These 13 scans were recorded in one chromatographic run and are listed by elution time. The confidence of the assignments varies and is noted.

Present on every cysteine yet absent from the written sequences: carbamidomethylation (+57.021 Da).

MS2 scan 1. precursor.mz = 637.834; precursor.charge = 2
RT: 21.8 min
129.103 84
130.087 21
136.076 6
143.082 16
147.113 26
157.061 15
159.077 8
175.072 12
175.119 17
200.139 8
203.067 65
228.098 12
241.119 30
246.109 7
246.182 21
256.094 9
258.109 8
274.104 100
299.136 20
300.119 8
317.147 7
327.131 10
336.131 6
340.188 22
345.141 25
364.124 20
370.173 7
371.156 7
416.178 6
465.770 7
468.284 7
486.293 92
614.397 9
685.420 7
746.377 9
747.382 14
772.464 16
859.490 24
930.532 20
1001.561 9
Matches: {"SDAAASSAKPE[+14.0157]VK": 0.90}
Elemental formula: C53H91N15O21
Matched intensity: 82%
Bond coverage: 9 of 12
Precursor neutral mass: 1273.653 Da
Fragment assignments: y1-H2O = 129.103; y1-NH3 = 130.087; int. AA = 143.082; y1 = 147.113; int. AS = 159.077; a2 = 175.072; int. AK = 200.139; b2 = 203.067; int. PE[+14.0157] = 241.119; a3 = 246.109; y2 = 246.182; b3-H2O = 256.094; int. DAA = 258.109; b3 = 274.104; a4 = 317.147; b4-H2O = 327.131; int. PE[+14.0157]V = 340.188; b4 = 345.141; b5 = 416.178; y9++ = 465.770; y4-H2O = 468.284; y4 = 486.293; y6 = 685.420; y7 = 772.464; y8 = 859.490; y9 = 930.532; y10 = 1001.561

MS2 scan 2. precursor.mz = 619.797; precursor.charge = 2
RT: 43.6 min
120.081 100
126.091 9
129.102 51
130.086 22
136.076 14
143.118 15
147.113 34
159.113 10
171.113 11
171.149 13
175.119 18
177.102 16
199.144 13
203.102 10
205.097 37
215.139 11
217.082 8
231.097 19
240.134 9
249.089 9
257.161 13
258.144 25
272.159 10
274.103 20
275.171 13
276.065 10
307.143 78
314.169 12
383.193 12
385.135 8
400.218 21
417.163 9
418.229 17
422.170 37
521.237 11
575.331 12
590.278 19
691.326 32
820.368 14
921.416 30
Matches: {"FGITETGDE[+14.0157]QK": 0.90}
Elemental formula: C53H83N13O21
Matched intensity: 66%
Bond coverage: 8 of 10
Precursor neutral mass: 1237.579 Da
Fragment assignments: imm(F) = 120.081; y1-H2O = 129.102; y1-NH3 = 130.086; int. GI-CO = 143.118; y1 = 147.113; int. GI = 171.113; a2 = 177.102; int. TE-CO = 203.102; b2 = 205.097; int. IT = 215.139; int. TE = 231.097; y2-H2O = 257.161; y2-NH3 = 258.144; int. GIT = 272.159; int. TGD = 274.103; y2 = 275.171; y3-H2O = 400.218; int. TGDE[+14.0157] = 417.163; y3 = 418.229; y5 = 590.278; y6 = 691.326; y7 = 820.368; y8 = 921.416

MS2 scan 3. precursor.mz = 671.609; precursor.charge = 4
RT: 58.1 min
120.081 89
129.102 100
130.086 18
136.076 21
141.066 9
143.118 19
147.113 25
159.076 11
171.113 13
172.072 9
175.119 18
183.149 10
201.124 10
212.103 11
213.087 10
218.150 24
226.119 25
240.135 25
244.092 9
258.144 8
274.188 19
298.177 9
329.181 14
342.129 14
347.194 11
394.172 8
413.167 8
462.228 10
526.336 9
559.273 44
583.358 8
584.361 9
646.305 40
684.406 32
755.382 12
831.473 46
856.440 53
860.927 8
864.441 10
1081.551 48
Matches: {"KIQGVTGFLGTAGNEKPQPISPDEAK selected as M+1": 0.90}
Elemental formula: C118H192N32O39
Matched intensity: 86%
Bond coverage: 11 of 25
Precursor neutral mass: 2682.407 Da (M+1 peak)
Fragment assignments: imm(F) = 120.081; y1-H2O = 129.102; y1-NH3 = 130.086; int. TG-H2O = 141.066; int. LG-CO = 143.118; y1 = 147.113; int. TG = 159.076; int. LG = 171.113; int. GN = 172.072; y2-NH3 = 201.124; int. PD = 213.087; y2 = 218.150; int. PQ = 226.119; int. EK-H2O = 240.135; int. NE = 244.092; int. EK = 258.144; int. PIS = 298.177; y3-H2O = 329.181; int. PDE = 342.129; y3 = 347.194; int. PDEA = 413.167; b5 = 526.336; y5 = 559.273; y6 = 646.305; b7 = 684.406; y14++ = 755.382; b8 = 831.473; y8 = 856.440; y17-H2O++ = 860.927; y10 = 1081.551

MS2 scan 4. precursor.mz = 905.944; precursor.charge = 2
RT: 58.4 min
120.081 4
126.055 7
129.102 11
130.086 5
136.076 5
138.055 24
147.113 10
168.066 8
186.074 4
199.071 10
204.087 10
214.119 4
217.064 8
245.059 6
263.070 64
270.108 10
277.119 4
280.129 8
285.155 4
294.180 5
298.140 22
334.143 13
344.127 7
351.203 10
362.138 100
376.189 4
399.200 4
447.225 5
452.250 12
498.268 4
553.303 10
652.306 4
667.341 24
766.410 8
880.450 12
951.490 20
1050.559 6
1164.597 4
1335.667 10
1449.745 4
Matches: {"M[+15.9949]DVIGNNVANVNTTGFK selected as M+1": 0.99}
Elemental formula: C76H124N22O27S
Matched intensity: 78%
Bond coverage: 14 of 16
Precursor neutral mass: 1809.873 Da (M+1 peak)
Fragment assignments: imm(F) = 120.081; y1-H2O = 129.102; y1-NH3 = 130.086; y1 = 147.113; b2-CH4SO = 199.071; int. NV = 214.119; b2-H2O = 245.059; b2 = 263.070; int. IGN = 285.155; y2 = 294.180; b3-CH4SO = 298.140; a3 = 334.143; b3-H2O = 344.127; y3 = 351.203; b3 = 362.138; int. IGNN = 399.200; y4 = 452.250; y5 = 553.303; y6 = 667.341; y7 = 766.410; y8 = 880.450; y9 = 951.490; y10 = 1050.559; y11 = 1164.597; y13 = 1335.667

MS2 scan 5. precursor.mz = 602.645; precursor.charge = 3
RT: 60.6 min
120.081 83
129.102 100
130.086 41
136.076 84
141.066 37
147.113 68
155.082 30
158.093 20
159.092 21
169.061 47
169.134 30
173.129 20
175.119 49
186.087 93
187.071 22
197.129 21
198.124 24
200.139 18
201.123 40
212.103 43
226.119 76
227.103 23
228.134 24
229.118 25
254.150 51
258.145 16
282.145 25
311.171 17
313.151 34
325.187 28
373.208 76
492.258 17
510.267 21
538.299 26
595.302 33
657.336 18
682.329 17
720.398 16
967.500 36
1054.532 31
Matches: {"ANLDLPQSPNVFHPEK": 0.90}
Elemental formula: C81H124N22O25
Matched intensity: 52%
Bond coverage: 7 of 15
Precursor neutral mass: 1804.913 Da
Fragment assignments: imm(F) = 120.081; y1-H2O = 129.102; y1-NH3 = 130.086; y1 = 147.113; a2 = 158.093; b2-NH3 = 169.061; b2 = 186.087; y2-H2O = 258.145; b3-NH3 = 282.145; int. PNV = 311.171; int. PQS = 313.151; y3 = 373.208; y4-H2O = 492.258; y4 = 510.267; int. PNVFH = 595.302; y5 = 657.336; y8 = 967.500; y9 = 1054.532

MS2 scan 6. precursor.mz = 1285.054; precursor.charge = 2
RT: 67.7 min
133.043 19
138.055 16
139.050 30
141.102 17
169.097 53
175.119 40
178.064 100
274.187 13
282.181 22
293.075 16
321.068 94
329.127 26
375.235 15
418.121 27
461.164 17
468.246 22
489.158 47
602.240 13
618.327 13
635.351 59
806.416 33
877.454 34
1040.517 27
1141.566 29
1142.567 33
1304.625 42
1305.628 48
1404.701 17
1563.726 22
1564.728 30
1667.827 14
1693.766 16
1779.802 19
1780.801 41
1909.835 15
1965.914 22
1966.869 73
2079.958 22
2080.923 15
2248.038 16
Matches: {"CCPALGESECVYTYAGNPYTVR selected as M+2": 0.99}
Elemental formula: C109H163N29O37S3
Matched intensity: 71%
Bond coverage: 15 of 21
Precursor neutral mass: 2568.093 Da (M+2 peak)
Fragment assignments: a1 = 133.043; int. PA-CO = 141.102; int. PA = 169.097; y1 = 175.119; y2 = 274.187; int. PAL = 282.181; a2 = 293.075; b2 = 321.068; int. CPA = 329.127; y3 = 375.235; b3 = 418.121; a4 = 461.164; int. PALGE = 468.246; b4 = 489.158; b5 = 602.240; y5-NH3 = 618.327; y5 = 635.351; y7 = 806.416; y8 = 877.454; y9 = 1040.517; y10 = 1141.566; y10 M+1 = 1142.567; y11 = 1304.625; y11 M+1 = 1305.628; y13 = 1563.726; y13 M+1 = 1564.728; y15 = 1779.802; y15 M+1 = 1780.801

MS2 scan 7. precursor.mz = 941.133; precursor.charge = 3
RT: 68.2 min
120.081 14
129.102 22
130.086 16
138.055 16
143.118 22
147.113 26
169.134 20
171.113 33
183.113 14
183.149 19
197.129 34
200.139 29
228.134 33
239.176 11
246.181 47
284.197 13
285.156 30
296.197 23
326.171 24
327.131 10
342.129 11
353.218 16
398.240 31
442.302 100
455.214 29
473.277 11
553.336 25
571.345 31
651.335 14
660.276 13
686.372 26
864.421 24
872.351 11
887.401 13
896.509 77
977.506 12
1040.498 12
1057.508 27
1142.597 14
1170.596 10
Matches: {"IGINIDDCRIPDNEGNQPIDEPVVK selected as M+1": 0.98}
Elemental formula: C119H194N34O43S
Matched intensity: 81%
Bond coverage: 11 of 24
Precursor neutral mass: 2820.377 Da (M+1 peak)
Fragment assignments: y1-H2O = 129.102; y1-NH3 = 130.086; a2 = 143.118; y1 = 147.113; int. PV-CO = 169.134; b2 = 171.113; int. PV = 197.129; int. IN-CO = 200.139; int. IN = 228.134; y2 = 246.181; b3 = 284.197; int. GIN = 285.156; int. PVV = 296.197; int. IPD = 326.171; int. PDN = 327.131; int. DEP = 342.129; b4 = 398.240; y4 = 442.302; int. PIDE = 455.214; y5-H2O = 553.336; y5 = 571.345; int. PIDEPV = 651.335; y6 = 686.372; y8 = 896.509; b9 = 1057.508; a10 = 1142.597; b10 = 1170.596

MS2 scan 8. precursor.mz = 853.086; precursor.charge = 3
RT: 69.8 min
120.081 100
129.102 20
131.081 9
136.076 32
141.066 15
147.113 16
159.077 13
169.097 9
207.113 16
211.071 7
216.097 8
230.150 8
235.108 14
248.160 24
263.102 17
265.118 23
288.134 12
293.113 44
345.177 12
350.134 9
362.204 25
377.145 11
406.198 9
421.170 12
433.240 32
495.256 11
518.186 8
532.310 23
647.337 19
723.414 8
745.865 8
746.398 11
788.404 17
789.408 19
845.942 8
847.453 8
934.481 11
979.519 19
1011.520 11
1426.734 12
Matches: {"ASFDNPAVGRLEFAM[+15.9949]STVDVANTK selected as M+1": 0.98}
Elemental formula: C110H174N30O38S
Matched intensity: 71%
Bond coverage: 12 of 23
Precursor neutral mass: 2556.236 Da (M+1 peak)
Fragment assignments: imm(F) = 120.081; y1-H2O = 129.102; a2 = 131.081; b2-H2O = 141.066; y1 = 147.113; b2 = 159.077; int. PA = 169.097; int. SF-CO = 207.113; int. NT = 216.097; y2-H2O = 230.150; int. SF = 235.108; y2 = 248.160; int. FD = 263.102; b3-H2O = 288.134; y3-NH3 = 345.177; int. SFD = 350.134; y3 = 362.204; int. FDN = 377.145; b4 = 421.170; y4 = 433.240; b5-NH3 = 518.186; y5 = 532.310; y6 = 647.337; y7 = 746.398; y8 = 847.453; y9 = 934.481; y19-CH4SO++ = 979.519; y19++ = 1011.520

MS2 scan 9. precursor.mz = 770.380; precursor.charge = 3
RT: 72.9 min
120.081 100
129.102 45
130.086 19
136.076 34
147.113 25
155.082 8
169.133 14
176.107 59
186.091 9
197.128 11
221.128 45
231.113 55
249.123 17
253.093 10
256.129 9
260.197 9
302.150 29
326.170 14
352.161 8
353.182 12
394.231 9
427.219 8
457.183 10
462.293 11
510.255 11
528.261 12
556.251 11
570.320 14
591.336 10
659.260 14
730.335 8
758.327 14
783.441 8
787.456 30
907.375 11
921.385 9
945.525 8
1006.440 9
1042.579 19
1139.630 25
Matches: {"FTAMGFDHVYPPGTPVETTIK selected as M+1": 0.99}
Elemental formula: C107H158N24O31S
Matched intensity: 80%
Bond coverage: 11 of 20
Precursor neutral mass: 2308.118 Da (M+1 peak)
Fragment assignments: imm(F) = 120.081; y1-H2O = 129.102; y1-NH3 = 130.086; imm(Y) = 136.076; y1 = 147.113; int. PG = 155.082; int. PV-CO = 169.133; int. PV = 197.128; a2 = 221.128; b2-H2O = 231.113; b2 = 249.123; int. DH = 253.093; int. PGT = 256.129; y2 = 260.197; b3-H2O = 302.150; int. PVE = 326.170; int. DHV = 352.161; int. PPGT = 353.182; y7++ = 394.231; int. TPVE = 427.219; int. GFDH = 457.183; y4 = 462.293; y11++ = 570.320; y5 = 591.336; y7 = 787.456; b8 = 907.375; y9 = 945.525; b9 = 1006.440; y10 = 1042.579; y11 = 1139.630

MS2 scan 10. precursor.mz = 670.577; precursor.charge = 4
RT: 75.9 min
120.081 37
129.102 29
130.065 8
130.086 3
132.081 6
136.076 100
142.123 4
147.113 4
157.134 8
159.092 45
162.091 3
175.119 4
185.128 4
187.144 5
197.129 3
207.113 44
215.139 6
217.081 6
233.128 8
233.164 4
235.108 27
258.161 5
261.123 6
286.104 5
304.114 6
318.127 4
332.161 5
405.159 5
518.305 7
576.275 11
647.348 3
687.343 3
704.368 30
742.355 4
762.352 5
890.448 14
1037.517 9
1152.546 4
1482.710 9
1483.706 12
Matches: {"YALTDSMWVKPYAN[+0.9840]FWGETNRK selected as M+1": 0.75, "YALTDSMWVKPYANFWGETNRK selected as M+2": 0.15}
Either deamidation, or the instrument picked a heavier isotope.
Precursor neutral mass: 2678.279 Da (M+1 peak)
Fragment assignments (first sequence): imm(F) = 120.081; y1-H2O = 129.102; y1-NH3 = 130.086; imm(Y) = 136.076; y1 = 147.113; int. AL-CO = 157.134; imm(W) = 159.092; int. AL = 185.128; int. LT-CO = 187.144; int. LT-H2O = 197.129; a2 = 207.113; int. LT = 215.139; int. TD = 217.081; int. PY-CO = 233.128; b2 = 235.108; int. PY = 261.123; int. TDS-H2O = 286.104; int. TDS = 304.114; int. MW = 318.127; int. PYA = 332.161; int. SMW = 405.159; y4 = 518.305; y5 = 647.348; y6-NH3 = 687.343; y6 = 704.368; y12++ = 742.355; y7 = 890.448; y8 = 1037.517; y9 = 1152.546; y12 = 1483.706

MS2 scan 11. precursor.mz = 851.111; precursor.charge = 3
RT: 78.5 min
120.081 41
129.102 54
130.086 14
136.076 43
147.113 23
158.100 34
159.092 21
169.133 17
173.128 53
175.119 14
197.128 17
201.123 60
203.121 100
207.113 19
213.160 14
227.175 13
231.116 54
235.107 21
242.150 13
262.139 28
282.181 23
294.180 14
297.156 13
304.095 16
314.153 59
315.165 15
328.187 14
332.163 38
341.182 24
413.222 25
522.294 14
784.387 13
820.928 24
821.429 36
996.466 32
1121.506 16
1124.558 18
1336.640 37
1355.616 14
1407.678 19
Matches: {"MVTVLSVGGSIVAPDKPDFDFLDK selected as M+1": 0.90}
Elemental formula: C116H184N26O36S
Matched intensity: 66%
Bond coverage: 10 of 23
Precursor neutral mass: 2550.311 Da (M+1 peak)
Fragment assignments: imm(F) = 120.081; y1-H2O = 129.102; y1-NH3 = 130.086; y1 = 147.113; int. VT-CO = 173.128; int. VT = 201.123; a2 = 203.121; int. VL = 213.160; b2 = 231.116; y2 = 262.139; b3-H2O = 314.153; int. GGSI = 315.165; b3 = 332.163; int. PDK = 341.182; b4-H2O = 413.222; y4 = 522.294; y6 = 784.387; y8 = 996.466; y9 = 1124.558; y11 = 1336.640; y12 = 1407.678

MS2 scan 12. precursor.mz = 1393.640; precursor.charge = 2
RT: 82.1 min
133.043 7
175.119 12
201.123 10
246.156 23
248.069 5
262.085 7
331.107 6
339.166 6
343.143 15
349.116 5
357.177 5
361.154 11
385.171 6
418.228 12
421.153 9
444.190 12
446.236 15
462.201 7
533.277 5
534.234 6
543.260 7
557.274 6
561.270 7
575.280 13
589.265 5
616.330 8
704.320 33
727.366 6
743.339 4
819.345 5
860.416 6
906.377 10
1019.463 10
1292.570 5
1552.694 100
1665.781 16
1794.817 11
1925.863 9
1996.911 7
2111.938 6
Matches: {"VTCSLLDAMEIPYCILSDEEAEAR selected as M+1": 0.99}
Elemental formula: C117H189N29O43S3
Matched intensity: 84%
Bond coverage: 18 of 23
Precursor neutral mass: 2785.265 Da (M+1 peak)
Fragment assignments: imm(C(cam)) = 133.043; y1 = 175.119; b2 = 201.123; y2 = 246.156; int. CS = 248.069; int. TC = 262.085; int. TCS-H2O = 331.107; b3-H2O = 343.143; int. TCS = 349.116; b3 = 361.154; int. PYC = 421.153; y4 = 446.236; int. TCSL = 462.201; a5 = 533.277; int. IPYC = 534.234; b5-H2O = 543.260; b5 = 561.270; y5 = 575.280; y6 = 704.320; y7 = 819.345; b8 = 860.416; y8 = 906.377; y9 = 1019.463; y11 = 1292.570; y13 = 1552.694; y14 = 1665.781; y15 = 1794.817; y16 = 1925.863; y17 = 1996.911; y18 = 2111.938

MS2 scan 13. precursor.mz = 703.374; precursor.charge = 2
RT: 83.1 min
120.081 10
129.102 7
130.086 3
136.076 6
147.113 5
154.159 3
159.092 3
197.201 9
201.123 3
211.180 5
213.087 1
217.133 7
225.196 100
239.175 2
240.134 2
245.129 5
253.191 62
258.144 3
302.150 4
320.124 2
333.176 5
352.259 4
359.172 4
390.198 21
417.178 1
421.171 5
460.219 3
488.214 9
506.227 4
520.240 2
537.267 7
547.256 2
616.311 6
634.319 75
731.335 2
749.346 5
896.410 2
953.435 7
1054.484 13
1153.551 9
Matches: {"[+26.0157]-ILVTGFDPFGGEK": 0.85}
Matched intensity: 91%
Bond coverage: 10 of 12
Precursor neutral mass: 1404.733 Da
Fragment assignments: imm(F) = 120.081; y1-H2O = 129.102; y1-NH3 = 130.086; y1 = 147.113; int. VT = 201.123; int. DP = 213.087; int. PF-CO = 217.133; a2 = 225.196; int. PF = 245.129; b2 = 253.191; y2-H2O = 258.144; int. PFG = 302.150; int. GFD = 320.124; y3 = 333.176; b3 = 352.259; int. PFGG = 359.172; y4 = 390.198; int. GFDP = 417.178; int. TGFD = 421.171; int. PFGGE = 488.214; y5-NH3 = 520.240; y5 = 537.267; y6-H2O = 616.311; y6 = 634.319; y7-H2O = 731.335; y7 = 749.346; y8 = 896.410; y9 = 953.435; y10 = 1054.484; y11 = 1153.551

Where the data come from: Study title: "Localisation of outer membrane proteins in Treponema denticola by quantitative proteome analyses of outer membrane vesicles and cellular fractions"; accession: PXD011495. Source organism: Treponema denticola ATCC 35405. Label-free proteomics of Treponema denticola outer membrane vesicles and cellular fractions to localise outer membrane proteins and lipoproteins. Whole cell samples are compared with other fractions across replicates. SDS-PAGE for 6 min, in-gel trypsin digestion, Orbitrap (Q Exactive) LC-MS/MS, label-free quantification with MaxQuant. Conditions of this sample: strain: ATCC 35405. The digesting enzyme was trypsin. Tandem mass spectra were obtained on Q Exactive.